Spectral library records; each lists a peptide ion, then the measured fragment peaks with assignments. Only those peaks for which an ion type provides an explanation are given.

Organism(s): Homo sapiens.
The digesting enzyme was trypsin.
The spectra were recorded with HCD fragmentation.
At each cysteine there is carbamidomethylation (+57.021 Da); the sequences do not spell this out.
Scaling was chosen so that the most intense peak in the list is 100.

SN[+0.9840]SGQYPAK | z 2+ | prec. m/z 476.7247
101.072 <19>[imm. Q] 129.103 <98>[y1-H2O] 130.087 <59>[y1-NH3] 136.077 <33>[imm. Y] 147.114 <100>[y1] 203.067 <46>[b2] 218.151 <19>[y2] 315.204 <93>[y3]
663.351 <60>[y6] 750.384 <56>[y7] 865.413 <27>[y8]
Certainty: 99%